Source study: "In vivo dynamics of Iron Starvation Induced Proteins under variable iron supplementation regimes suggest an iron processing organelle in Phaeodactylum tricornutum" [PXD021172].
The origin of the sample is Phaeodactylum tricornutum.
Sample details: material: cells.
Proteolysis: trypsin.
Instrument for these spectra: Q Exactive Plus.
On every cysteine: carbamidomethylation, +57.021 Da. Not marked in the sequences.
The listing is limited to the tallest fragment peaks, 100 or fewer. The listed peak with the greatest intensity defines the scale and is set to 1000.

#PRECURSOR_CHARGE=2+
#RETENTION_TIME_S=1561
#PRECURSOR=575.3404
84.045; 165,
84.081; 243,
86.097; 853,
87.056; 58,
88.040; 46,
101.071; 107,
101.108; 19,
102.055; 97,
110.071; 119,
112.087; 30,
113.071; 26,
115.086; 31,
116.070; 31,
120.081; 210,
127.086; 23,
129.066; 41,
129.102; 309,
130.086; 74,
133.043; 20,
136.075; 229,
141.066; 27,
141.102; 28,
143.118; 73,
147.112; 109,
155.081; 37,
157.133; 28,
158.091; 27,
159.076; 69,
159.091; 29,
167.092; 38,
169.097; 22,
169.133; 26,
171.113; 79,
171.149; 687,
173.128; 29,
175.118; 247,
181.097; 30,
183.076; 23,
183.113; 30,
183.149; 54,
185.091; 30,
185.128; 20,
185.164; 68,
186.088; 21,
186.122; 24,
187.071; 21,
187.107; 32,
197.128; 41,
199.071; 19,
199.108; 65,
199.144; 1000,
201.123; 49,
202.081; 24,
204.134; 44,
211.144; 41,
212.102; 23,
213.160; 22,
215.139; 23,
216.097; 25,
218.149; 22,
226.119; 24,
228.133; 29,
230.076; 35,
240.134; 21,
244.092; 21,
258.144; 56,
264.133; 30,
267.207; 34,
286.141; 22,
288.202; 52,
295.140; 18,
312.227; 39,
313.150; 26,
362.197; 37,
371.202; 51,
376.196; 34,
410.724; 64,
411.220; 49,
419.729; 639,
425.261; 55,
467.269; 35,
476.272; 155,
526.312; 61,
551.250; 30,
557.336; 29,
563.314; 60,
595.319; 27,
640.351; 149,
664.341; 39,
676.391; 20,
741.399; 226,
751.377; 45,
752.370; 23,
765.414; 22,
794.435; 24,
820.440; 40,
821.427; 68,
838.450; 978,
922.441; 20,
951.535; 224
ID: VVLPTNTHLR (prob. 99%)
PTMs: none
Molecular formula: C51H88N16O14
Explained intensity: 66%
Bonds covered: 8 of 9
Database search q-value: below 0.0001
Protein: Cytochrome c oxidase subunit 2 (cox2, F1DGM7)
Residues: 180-189
Measured neutral mass: 1148.666 Da
Stretches of unproven order: none
Fragment ions: L/I immonium (86.10), N immonium (87.06), H immonium (110.07), R-NH3 immonium (112.09), y1-NH3 (158.09), internal PT-CO (171.11), a2 (171.15), y1 (175.12), internal PT-H2O (181.10), internal LP-CO (183.15), internal VL-CO (185.16), internal PT (199.11), b2 (199.14), internal LP (211.14), internal VL (213.16), internal TN (216.10), y2 (288.20), internal PTN-H2O (295.14), b3 (312.23), internal PTN (313.15), y6-H2O^2+ (362.20), y6^2+ (371.20), y7-H2O^2+ (410.72), y7-NH3^2+ (411.22), y7^2+ (419.73), y3 (425.26), y8-H2O^2+ (467.27), y8^2+ (476.27), y4 (526.31), y5 (640.35), internal PTNTHL (664.34), y6 (741.40), y7-H2O (820.44), y7-NH3 (821.43), y7 (838.45), y8 (951.54)